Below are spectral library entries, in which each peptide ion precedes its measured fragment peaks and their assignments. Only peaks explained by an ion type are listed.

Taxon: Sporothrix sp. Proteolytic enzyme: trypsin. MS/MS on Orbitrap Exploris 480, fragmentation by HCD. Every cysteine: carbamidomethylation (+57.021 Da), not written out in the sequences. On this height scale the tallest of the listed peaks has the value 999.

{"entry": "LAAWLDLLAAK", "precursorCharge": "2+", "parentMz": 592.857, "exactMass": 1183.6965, "mz": [185.128, 157.134, 743.467, 159.092, 630.383, 1000.585, 258.124, 929.545, 129.102, 256.167, 289.187, 342.202, 1071.618, 229.119, 230.130, 515.356, 147.113, 413.239, 402.272, 218.150, 201.124, 670.358, 414.249, 783.450, 486.232, 415.195, 456.761, 329.161, 442.244, 130.086, 528.285, 371.205, 227.176, 199.181, 455.284, 143.082, 555.324, 298.214, 200.139, 219.151], "ab": [999, 668, 592, 504, 374, 276, 271, 249, 239, 220, 213, 194, 185, 180, 178, 167, 139, 130, 129, 127, 90, 90, 85, 73, 73, 68, 61, 56, 55, 49, 49, 47, 45, 41, 39, 35, 31, 31, 31, 28], "ion": ["b(2)", "a(2)", "y(7)", "imm. W", "y(6)", "y(9)", "int(AW)", "y(8)", "y(1)-H2O", "b(3)", "y(3)", "int(LDL)", "y(10)", "int(LD)", "int(AW-CO)", "y(5)", "y(1)", "int(DLLA)", "y(4)", "y(2)", "y(2)-NH3", "b(6)", "a(4)", "b(7)", "int(AWLD)", "int(WLD)", "y(8)-NH3 2+", "int(AAW)", "b(4)", "y(1)-NH3", "int(WLDL)", "int(AWL)", "int(LL)", "int(LL-CO)", "int(LDLL)", "int(AA)", "b(5)", "int(LLA)", "y(2)-H2O", "y(2) 13C"]}
P(correct): 99%

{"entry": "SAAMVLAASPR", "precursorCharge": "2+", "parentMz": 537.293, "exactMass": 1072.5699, "mz": [614.363, 230.114, 501.279, 713.432, 159.077, 175.119, 844.475, 131.082, 212.103, 430.239, 255.145, 915.511, 361.154, 359.207, 272.174, 460.225], "ab": [999, 943, 651, 558, 538, 412, 309, 297, 279, 265, 228, 196, 192, 110, 102, 96], "ion": ["y(6)", "b(3)", "y(5)", "y(7)", "b(2)", "y(1)", "y(8)", "a(2)", "b(3)-H2O", "y(4)", "y(2)-NH3", "y(9)", "b(4)", "y(3)", "y(2)", "b(5)"]}
P(correct): 99%

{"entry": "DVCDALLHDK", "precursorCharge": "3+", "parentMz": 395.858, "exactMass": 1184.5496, "mz": [129.102, 187.107, 147.113, 130.086, 262.141, 399.199, 512.283, 678.393, 381.187, 133.043, 811.432, 625.368, 215.104, 477.723, 696.404, 486.231, 244.132], "ab": [999, 844, 400, 352, 200, 193, 182, 128, 122, 106, 91, 83, 77, 66, 61, 59, 58], "ion": ["y(1)-H2O", "a(2)", "y(1)", "y(1)-NH3", "y(2)", "y(3)", "y(4)", "y(6)-H2O", "y(3)-H2O", "imm. C(cam)", "y(7)", "y(5)", "b(2)", "y(8)-NH3 2+", "y(6)", "y(8) 2+", "y(2)-H2O"]}
P(correct): 99%

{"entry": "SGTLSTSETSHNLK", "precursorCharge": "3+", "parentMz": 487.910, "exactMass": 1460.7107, "mz": [129.102, 147.113, 130.086, 915.453, 699.379, 228.099, 145.061, 260.197, 246.108, 598.333, 552.271, 341.181, 458.236, 1103.534, 511.300, 357.213, 482.238, 374.240, 508.755, 682.353, 1016.503], "ab": [999, 924, 568, 317, 285, 217, 211, 207, 194, 192, 188, 154, 141, 126, 118, 117, 88, 87, 81, 80, 62], "ion": ["y(1)-H2O", "y(1)", "y(1)-NH3", "y(8)", "y(6)", "b(3)-H2O", "b(2)", "y(2)", "b(3)", "y(5)", "y(10) 2+", "b(4)-H2O", "y(8) 2+", "y(10)", "y(4)", "y(3)-NH3", "precursor-NH3 3+", "y(3)", "y(9) 2+", "y(6)-NH3", "y(9)"]}
P(correct): 99%